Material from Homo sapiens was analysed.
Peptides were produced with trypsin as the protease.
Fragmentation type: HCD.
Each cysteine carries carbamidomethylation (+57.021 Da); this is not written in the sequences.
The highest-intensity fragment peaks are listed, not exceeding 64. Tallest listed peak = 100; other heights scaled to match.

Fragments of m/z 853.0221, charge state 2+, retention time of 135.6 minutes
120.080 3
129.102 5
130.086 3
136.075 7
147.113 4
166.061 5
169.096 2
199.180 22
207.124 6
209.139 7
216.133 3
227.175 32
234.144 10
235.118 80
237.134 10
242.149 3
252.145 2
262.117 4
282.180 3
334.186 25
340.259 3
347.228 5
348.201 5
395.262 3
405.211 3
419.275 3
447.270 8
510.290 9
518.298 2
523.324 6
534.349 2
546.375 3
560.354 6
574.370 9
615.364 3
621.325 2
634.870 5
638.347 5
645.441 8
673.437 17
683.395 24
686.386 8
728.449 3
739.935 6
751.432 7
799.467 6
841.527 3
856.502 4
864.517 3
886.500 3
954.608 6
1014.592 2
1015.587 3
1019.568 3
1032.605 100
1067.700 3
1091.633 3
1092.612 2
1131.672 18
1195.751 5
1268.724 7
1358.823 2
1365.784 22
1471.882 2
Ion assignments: 147.11 (y1), 234.14 (y2), 347.23 (y3), 510.29 (y4), 638.35 (y5), 751.43 (y6), 864.52 (y7), 1032.61 (y9), 1131.67 (y10), 1268.72 (y11), 634.87 (y11^2), 1365.78 (y12), 683.40 (y12^2), 739.94 (y13^2), 227.18 (b2), 340.26 (b3), 574.37 (b5), 673.44 (b6), 841.53 (b8), 954.61 (b9), 1067.70 (b10), 534.35 (b10^2), 1195.75 (b11), 1358.82 (b12), 1471.88 (b13), 129.10 (y1-H2O), 130.09 (y1-NH3), 216.13 (y2-H2O), 621.33 (y5-NH3), 1014.59 (y9-H2O), 1015.59 (y9-NH3), 199.18 (a2), 546.38 (a5), 645.44 (a6), 169.10 (int(PA)), 207.12 (int(PH-CO)), 209.14 (int(HV-CO)), 235.12 (int(PH)), 237.13 (int(HV)), 242.15 (int(LQ)), 282.18 (int(PAI)), 334.19 (int(PHV)), 348.20 (int(LPH)), 395.26 (int(PAIL)), 405.21 (int(LQY)), 447.27 (int(LPHV)), 518.30 (int(ILQY)), 523.32 (int(PAILQ)), 615.36 (int(PHVPAI)), 686.39 (int(PAILQY)), 136.08 (imm Y)
Rank 1: LILPHVPAILQYLSK (0.99)
Mods: none
Chemical formula: C83H137N19O19
Precursor error: -2.4 ppm
Cleavages seen: 12 of 14
Source protein: Small subunit processome component 20 homolog (UTP20, O75691)
Position in protein: 1298-1312
Neutral mass: 1704.030 Da